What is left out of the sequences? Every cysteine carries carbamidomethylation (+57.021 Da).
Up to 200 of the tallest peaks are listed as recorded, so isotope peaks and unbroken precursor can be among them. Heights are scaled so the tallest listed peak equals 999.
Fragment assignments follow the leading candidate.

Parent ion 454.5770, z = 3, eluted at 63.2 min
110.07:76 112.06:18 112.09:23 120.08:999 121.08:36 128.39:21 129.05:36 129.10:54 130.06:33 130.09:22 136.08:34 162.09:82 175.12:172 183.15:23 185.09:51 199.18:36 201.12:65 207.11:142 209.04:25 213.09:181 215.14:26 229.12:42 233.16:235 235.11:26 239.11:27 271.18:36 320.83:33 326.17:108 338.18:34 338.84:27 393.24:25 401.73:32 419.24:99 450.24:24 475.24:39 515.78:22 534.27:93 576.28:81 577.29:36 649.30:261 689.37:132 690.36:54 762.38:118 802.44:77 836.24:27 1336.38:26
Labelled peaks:
120.08,imm. F
213.09,internal PD
175.12,y1
207.11,a2
689.37,y5
326.17,internal PDL
576.28,y4
802.44,y6
110.07,imm. H
201.12,internal DL-28
185.09,internal SP
229.12,internal DL
475.24,y3
121.08,imm. F 13C
338.18,y2
136.08,imm. Y
401.73,y6^2
239.11,internal TH
215.14,internal LT
235.11,b2
112.09,imm. R-17
515.78,y8^2
Putative peptide: FSPDLILTHYR
Estimated confidence: secure
Share of listed intensity explained: 63%
Bonds covered: 8 of 10
Protein: Putative LmbE-like protein (NITMOv2_3403, A0A0K2GFQ3)
Position in protein: 105-115
Precursor neutral mass: 1360.709 Da
Order taken from the database: F1-S2, D4-L5

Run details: Sample species: Nitrospira moscoviensis. Sample details: run type: fraction series; strain: M-1; genome: NZ_CP011801.1; material: cells; medium: NOB mineral salts medium with nitrite; setting: membrane bioreactor, steady state; extract: soluble protein fraction, high pH reversed-phase fractionated; fraction: high pH fraction 6. The digest was prepared with trypsin. The measurements were made on Q Exactive.